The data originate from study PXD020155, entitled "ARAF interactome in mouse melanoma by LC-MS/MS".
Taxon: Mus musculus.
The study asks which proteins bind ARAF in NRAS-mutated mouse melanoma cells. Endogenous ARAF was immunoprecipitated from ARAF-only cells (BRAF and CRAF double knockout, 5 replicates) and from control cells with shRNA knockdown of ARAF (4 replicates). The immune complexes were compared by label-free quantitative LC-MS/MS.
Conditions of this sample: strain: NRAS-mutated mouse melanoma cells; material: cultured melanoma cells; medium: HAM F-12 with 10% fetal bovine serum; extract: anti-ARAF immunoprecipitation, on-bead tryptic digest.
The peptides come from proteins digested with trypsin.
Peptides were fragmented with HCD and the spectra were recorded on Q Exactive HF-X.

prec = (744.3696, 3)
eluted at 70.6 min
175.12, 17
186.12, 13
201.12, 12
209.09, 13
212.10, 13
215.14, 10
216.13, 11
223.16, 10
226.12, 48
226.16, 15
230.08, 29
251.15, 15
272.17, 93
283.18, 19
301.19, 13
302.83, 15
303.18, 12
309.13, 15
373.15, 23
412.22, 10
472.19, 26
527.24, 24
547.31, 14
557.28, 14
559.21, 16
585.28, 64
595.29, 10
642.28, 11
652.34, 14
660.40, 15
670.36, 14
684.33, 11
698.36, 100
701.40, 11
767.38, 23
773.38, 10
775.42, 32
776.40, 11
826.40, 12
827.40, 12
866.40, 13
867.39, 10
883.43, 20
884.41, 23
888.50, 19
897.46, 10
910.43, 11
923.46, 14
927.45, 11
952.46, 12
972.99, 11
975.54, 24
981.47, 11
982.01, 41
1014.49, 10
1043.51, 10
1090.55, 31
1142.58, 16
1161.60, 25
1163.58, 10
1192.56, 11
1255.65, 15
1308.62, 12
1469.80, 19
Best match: NGHYIIPQM[+15.9949]ADSLDLSELAK (near certain)
PTMs: oxidation on M9
Theoretical neutral mass: 2230.0940 Da
Error: -3.1 ppm
Bond coverage: 12 of 19
Protein: GIT ArfGAP 1 (Git1, Q5F258)
Position in protein: 243-262
Measured neutral mass: 2230.087 Da
Explained peaks:
mz,ion
201.12,y2-NH3
309.13,b3
373.15,internal PQM[+15.9949]
472.19,b4
527.24,b9-NH3^2+
547.31,y5
557.28,a5
559.21,internal PQM[+15.9949]AD
585.28,b5
660.40,y6
670.36,a6
698.36,b6
767.38,y14^2+
775.42,y7
888.50,y8
923.46,b8
975.54,y9
1090.55,y10
1161.60,y11
1308.62,y12